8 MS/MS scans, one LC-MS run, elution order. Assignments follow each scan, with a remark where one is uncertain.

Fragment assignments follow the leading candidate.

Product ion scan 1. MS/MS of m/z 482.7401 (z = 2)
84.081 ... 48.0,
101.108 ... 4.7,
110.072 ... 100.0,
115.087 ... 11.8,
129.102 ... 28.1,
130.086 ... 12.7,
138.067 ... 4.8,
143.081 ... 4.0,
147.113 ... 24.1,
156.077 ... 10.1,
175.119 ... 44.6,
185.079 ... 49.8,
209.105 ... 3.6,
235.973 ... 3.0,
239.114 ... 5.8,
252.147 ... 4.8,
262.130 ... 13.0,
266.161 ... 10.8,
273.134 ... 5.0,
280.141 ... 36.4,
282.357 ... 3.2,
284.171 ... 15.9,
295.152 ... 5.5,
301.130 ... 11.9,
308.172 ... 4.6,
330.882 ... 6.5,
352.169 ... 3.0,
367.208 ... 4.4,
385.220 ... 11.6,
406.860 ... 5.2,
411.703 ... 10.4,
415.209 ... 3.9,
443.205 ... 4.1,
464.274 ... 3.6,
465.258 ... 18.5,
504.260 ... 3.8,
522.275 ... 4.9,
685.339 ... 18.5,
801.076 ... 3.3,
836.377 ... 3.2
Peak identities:
| m/z | ion |
|---|---|
| 147.113 | y1 +K |
| 284.171 | y2 +H |
| 385.220 | y3 +T |
| 522.275 | y4 +H |
| 685.339 | y5 +Y |
| 411.703 | y6++ +H |
| 143.081 | b2 +AA |
| 280.141 | b3 +H |
| 443.205 | b4 +Y |
| 129.102 | y1-H2O |
| 130.086 | y1-NH3 |
| 266.161 | y2-H2O |
| 367.208 | y3-H2O |
| 504.260 | y4-H2O |
| 262.130 | b3-H2O |
| 115.087 | a2 |
| 252.147 | a3 |
| 415.209 | a4 |
| 209.105 | int. AH |
| 239.114 | int. HT |
| 273.134 | int. HY-CO |
| 301.130 | int. HY |
| 84.081 | imm(K-NH3) |
| 101.108 | imm(K) |
| 110.072 | imm(H) |
Proposed peptides:
  AAHYHTHK (confidence 0.99)
Precursor mass error: -1.9 ppm
Protein: Protein S100-A12 (S100A12, P80511)
Residues: 84-91
Measured neutral mass: 963.466 Da
Stretches of unproven order: none

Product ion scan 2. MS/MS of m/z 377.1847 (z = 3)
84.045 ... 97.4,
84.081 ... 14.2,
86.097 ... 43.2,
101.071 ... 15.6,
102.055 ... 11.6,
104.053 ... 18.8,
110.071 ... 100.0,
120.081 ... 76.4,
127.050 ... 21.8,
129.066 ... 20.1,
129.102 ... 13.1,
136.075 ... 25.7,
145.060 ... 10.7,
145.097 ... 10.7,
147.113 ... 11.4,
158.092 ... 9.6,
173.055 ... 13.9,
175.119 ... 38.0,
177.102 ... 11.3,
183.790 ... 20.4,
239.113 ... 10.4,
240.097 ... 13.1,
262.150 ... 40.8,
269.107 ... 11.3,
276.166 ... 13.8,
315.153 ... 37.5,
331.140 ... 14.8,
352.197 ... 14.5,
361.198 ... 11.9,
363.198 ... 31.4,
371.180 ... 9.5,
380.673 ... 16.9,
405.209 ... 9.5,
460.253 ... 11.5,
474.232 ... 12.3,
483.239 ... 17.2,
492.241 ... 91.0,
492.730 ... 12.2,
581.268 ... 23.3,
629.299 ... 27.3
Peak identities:
| m/z | ion |
|---|---|
| 175.119 | y1 +R |
| 262.150 | y2 +S |
| 363.198 | y3 +T |
| 492.241 | y4 +E |
| 629.299 | y5 +H |
| 315.153 | y5++ |
| 380.673 | y6++ +M |
| 158.092 | y1-NH3 |
| 474.232 | y4-H2O |
| 492.730 | y8-NH3++ |
| 239.113 | b2-H2O |
| 240.097 | b2-NH3 |
| 352.197 | b3-H2O |
| 483.239 | b4-H2O |
| 101.071 | a1 |
| 371.180 | precursor-H2O+++ |
| 269.107 | int. MH |
| 84.045 | imm(E-H2O) |
| 86.097 | imm(L/I) |
| 102.055 | imm(E) |
| 104.053 | imm(M) |
| 110.071 | imm(H) |
Proposed peptides:
  QQLMHETSR (confidence 0.99)
Precursor mass error: -2.1 ppm
Protein: Coiled-coil domain-containing protein 90B, mitochondrial (CCDC90B, Q9GZT6)
Residues: 153-161
Measured neutral mass: 1128.532 Da
Stretches of unproven order: Q1-L3

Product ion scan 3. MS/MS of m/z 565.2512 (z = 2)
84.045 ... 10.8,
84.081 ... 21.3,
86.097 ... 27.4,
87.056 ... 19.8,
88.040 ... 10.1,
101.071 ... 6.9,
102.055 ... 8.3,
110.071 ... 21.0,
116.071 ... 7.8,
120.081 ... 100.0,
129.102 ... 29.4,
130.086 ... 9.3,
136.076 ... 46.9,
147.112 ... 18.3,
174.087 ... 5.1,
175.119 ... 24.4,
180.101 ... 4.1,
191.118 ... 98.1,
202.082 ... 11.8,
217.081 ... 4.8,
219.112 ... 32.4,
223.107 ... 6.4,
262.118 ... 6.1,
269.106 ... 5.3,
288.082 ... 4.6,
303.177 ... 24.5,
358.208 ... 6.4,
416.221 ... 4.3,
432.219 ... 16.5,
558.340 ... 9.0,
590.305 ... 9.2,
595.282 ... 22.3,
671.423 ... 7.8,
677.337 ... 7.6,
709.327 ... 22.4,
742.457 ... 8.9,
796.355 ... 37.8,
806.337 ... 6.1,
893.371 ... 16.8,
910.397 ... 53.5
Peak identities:
| m/z | ion |
|---|---|
| 175.119 | y1 +R |
| 303.177 | y2 +Q |
| 432.219 | y3 +E |
| 595.282 | y4 +Y |
| 709.327 | y5 +N |
| 796.355 | y6 +S |
| 910.397 | y7 +N |
| 219.112 | b2 +AF |
| 893.371 | y7-NH3 |
| 191.118 | a2 |
| 174.087 | int. NS-CO |
| 202.082 | int. NS |
| 262.118 | int. FN |
| 84.045 | imm(E-H2O) |
| 87.056 | imm(N) |
| 101.071 | imm(Q) |
| 102.055 | imm(E) |
| 120.081 | imm(F) |
| 136.076 | imm(Y) |
Proposed peptides:
  AFNSNYEQR isolated at M+1 (confidence 0.80)
  AFN(+0.98)SNYEQR (confidence 0.10)
Protein: Brefeldin A-inhibited guanine nucleotide-exchange protein 2 (ARFGEF2, Q9Y6D5)
Residues: 1627-1635
Measured neutral mass: 1128.488 Da (M+1 peak)

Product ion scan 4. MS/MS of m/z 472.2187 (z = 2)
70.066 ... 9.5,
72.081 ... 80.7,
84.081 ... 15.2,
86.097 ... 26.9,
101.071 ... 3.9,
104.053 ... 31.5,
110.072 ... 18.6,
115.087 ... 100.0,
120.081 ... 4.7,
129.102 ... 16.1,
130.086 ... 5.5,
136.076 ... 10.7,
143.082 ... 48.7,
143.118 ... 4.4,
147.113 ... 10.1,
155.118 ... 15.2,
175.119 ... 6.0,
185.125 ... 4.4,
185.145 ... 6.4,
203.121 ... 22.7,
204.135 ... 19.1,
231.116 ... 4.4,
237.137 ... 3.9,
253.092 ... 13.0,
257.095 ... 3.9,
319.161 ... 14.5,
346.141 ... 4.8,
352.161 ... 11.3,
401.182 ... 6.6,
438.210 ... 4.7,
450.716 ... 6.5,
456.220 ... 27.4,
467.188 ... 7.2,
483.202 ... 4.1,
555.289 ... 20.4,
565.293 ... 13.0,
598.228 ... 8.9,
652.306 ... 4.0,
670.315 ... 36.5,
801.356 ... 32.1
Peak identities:
| m/z | ion |
|---|---|
| 147.113 | y1 +K |
| 204.135 | y2 +G |
| 319.161 | y3 +D |
| 456.220 | y4 +H |
| 555.289 | y5 +V |
| 670.315 | y6 +D |
| 801.356 | y7 +M |
| 401.182 | y7++ |
| 143.082 | b1 +(+43.01)-V |
| 129.102 | y1-H2O |
| 130.086 | y1-NH3 |
| 438.210 | y4-H2O |
| 652.306 | y6-H2O |
| 115.087 | a1 |
| 237.137 | int. VH |
| 253.092 | int. HD |
| 346.141 | int. MDV |
| 352.161 | int. DVH |
| 467.188 | int. DVHD |
| 483.202 | int. MDVH |
| 72.081 | imm(V) |
| 84.081 | imm(K-NH3) |
| 104.053 | imm(M) |
| 110.072 | imm(H) |
Proposed peptides:
  (+43.01)-VMDVHDGK (confidence 0.99)
Precursor mass error: -0.1 ppm
Protein: Keratin, type I cytoskeletal 14 (KRT14, P02533)
Residues: 452-459
Measured neutral mass: 942.423 Da
Stretches of unproven order: none

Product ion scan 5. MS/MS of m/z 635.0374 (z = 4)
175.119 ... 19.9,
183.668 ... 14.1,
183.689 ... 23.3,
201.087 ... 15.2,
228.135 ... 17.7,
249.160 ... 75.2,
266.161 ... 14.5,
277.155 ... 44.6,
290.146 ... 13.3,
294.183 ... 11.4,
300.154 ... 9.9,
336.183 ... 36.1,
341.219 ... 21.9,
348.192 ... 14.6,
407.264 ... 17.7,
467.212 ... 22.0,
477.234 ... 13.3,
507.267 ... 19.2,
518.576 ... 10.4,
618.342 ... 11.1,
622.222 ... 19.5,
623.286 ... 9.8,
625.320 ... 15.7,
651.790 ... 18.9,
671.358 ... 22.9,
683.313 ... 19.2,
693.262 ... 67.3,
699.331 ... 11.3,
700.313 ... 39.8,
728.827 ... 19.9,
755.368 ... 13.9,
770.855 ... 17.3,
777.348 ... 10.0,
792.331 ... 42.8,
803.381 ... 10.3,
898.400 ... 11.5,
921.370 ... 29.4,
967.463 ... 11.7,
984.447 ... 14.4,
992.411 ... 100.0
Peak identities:
| m/z | ion |
|---|---|
| 175.119 | y1 +R |
| 671.358 | y6 |
| 336.183 | y6++ |
| 623.286 | y12++ |
| 651.790 | y13++ +G |
| 700.313 | y14++ +P |
| 467.212 | y14+++ |
| 728.827 | y15++ +G |
| 777.348 | y16++ +P |
| 518.576 | y16+++ |
| 984.447 | b9 |
| 683.313 | b6-H2O |
Proposed peptides:
  LEHSSFPEGPGPGSGDEAN(+0.98)GPRGER (confidence 0.90)
Precursor mass error: -0.4 ppm
Protein: Spectrin beta chain, non-erythrocytic 2 (SPTBN2, O15020)
Residues: 2158-2182
Measured neutral mass: 2536.120 Da
Stretches of unproven order: L1-G9, S14-N19, G20-E24

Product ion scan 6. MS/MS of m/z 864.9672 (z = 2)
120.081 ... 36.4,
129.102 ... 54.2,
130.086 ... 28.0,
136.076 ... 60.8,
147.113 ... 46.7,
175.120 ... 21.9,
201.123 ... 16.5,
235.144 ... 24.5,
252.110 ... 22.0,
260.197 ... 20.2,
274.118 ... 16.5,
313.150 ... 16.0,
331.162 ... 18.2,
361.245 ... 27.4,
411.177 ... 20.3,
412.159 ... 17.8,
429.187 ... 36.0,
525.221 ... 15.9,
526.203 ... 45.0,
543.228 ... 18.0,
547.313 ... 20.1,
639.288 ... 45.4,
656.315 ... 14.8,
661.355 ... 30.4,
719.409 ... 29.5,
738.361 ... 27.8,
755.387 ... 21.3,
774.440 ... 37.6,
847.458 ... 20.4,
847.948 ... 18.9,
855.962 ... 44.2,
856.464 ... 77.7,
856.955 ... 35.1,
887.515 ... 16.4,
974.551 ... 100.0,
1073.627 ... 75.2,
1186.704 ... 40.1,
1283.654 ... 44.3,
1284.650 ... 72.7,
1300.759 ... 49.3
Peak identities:
| m/z | ion |
|---|---|
| 147.113 | y1 +K |
| 260.197 | y2 +L |
| 361.245 | y3 +T |
| 547.313 | y5 +GE |
| 661.355 | y6 +N |
| 774.440 | y7 +I |
| 887.515 | y8 +I |
| 974.551 | y9 +S |
| 1073.627 | y10 +V |
| 1186.704 | y11 +L |
| 1300.759 | y12 +N |
| 719.409 | y13++ +H |
| 429.187 | b3 +QYH |
| 543.228 | b4 +N |
| 656.315 | b5 +L |
| 755.387 | b6 +V |
| 129.102 | y1-H2O |
| 130.086 | y1-NH3 |
| 274.118 | b2-H2O |
| 411.177 | b3-H2O |
| 412.159 | b3-NH3 |
| 525.221 | b4-H2O |
| 526.203 | b4-NH3 |
| 639.288 | b5-NH3 |
| 738.361 | b6-NH3 |
| 855.962 | precursor-H2O++ |
| 856.464 | precursor-NH3++ |
| 201.123 | int. SI |
| 252.110 | int. HN |
| 136.076 | imm(Y) |
Proposed peptides:
  QYHNLVSIINGETLK (confidence 0.99)
Precursor mass error: -0.5 ppm
Protein: Matrix-remodeling-associated protein 5 (MXRA5, Q9NR99)
Residues: 2642-2656
Measured neutral mass: 1727.920 Da
Stretches of unproven order: Q1-Y2, G11-E12

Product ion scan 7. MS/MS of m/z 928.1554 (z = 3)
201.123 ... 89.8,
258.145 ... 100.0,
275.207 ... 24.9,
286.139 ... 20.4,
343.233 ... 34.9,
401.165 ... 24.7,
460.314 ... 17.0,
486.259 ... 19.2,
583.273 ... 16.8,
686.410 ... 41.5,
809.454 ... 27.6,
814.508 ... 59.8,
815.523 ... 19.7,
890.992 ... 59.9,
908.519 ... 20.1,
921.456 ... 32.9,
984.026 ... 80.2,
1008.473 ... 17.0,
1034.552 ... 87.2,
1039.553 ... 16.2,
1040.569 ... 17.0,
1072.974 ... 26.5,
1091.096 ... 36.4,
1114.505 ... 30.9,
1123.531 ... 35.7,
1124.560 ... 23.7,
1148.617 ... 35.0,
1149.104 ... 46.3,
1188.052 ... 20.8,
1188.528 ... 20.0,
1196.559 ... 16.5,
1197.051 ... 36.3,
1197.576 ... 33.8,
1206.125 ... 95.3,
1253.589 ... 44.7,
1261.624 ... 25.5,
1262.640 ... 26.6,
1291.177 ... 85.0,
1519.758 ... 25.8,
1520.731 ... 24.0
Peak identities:
| m/z | ion |
|---|---|
| 460.314 | y4 |
| 686.410 | y6 +PE |
| 814.508 | y7 +K |
| 890.992 | y15++ |
| 984.026 | y17++ +GE |
| 1034.552 | y18++ +T |
| 1091.096 | y19++ +L |
| 1148.617 | y20++ +D |
| 1206.125 | y21++ +D |
| 1291.177 | y23++ +GI |
| 201.123 | b2 +TV |
| 258.145 | b3 +G |
| 486.259 | b5 +ID |
| 1261.624 | b23++ |
| 583.273 | b6-H2O |
| 286.139 | int. GID |
| 401.165 | int. GIDD |
Proposed peptides:
  TVGIDDLTGEPLIQREDDKPETVIK isolated at M+1 (confidence 0.90)
Protein: GTP:AMP phosphotransferase AK3, mitochondrial (AK3, Q9UIJ7)
Residues: 147-171
Measured neutral mass: 2781.444 Da (M+1 peak)
Stretches of unproven order: T1-V2, G9-E10, P11-D18, P20-E21, T22-V23, I24-K25

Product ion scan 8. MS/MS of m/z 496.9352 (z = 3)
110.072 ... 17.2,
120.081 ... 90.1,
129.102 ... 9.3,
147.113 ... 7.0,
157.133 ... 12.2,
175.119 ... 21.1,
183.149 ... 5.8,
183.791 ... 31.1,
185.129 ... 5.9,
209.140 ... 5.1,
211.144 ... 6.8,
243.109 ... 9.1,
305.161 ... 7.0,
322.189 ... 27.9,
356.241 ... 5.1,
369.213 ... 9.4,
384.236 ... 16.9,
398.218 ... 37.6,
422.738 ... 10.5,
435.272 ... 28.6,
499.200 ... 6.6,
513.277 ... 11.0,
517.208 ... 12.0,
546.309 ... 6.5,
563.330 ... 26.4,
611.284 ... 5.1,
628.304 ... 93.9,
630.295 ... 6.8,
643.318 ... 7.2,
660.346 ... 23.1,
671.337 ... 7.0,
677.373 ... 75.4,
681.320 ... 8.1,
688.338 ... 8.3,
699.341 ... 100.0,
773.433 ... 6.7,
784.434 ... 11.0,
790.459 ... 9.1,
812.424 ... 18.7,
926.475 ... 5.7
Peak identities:
| m/z | ion |
|---|---|
| 175.119 | y1 +R |
| 322.189 | y2 +F |
| 435.272 | y3 +L |
| 563.330 | y4 +Q |
| 677.373 | y5 +N |
| 790.459 | y6 +L |
| 384.236 | b3 +RNI |
| 513.277 | b4 +E |
| 628.304 | b5 +D |
| 699.341 | b6 +A |
| 812.424 | b7 +L |
| 926.475 | b8 +N |
| 305.161 | y2-NH3 |
| 660.346 | y5-NH3 |
| 773.433 | y6-NH3 |
| 422.738 | y7-NH3++ |
| 611.284 | b5-NH3 |
| 356.241 | a3 |
| 784.434 | a7 |
| 157.133 | int. AL-CO |
| 185.129 | int. AL |
| 243.109 | int. NQ |
| 120.081 | imm(F) |
Proposed peptides:
  RNIEDALNQLFR (confidence 0.99)
Precursor mass error: -0.5 ppm
Protein: Mucin-16 (MUC16, Q8WXI7)
Residues: 14351-14362
Measured neutral mass: 1487.784 Da
Stretches of unproven order: R1-I3

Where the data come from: Organism(s): Homo sapiens. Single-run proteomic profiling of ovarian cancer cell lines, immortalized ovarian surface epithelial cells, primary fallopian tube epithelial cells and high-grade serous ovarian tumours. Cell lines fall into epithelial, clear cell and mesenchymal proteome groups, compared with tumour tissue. The sample: material: high-grade serous ovarian tumour tissue; clinical group: high-grade serous ovarian cancer. Proteins were subjected to digestion with trypsin. The peptide ions were fragmented by HCD.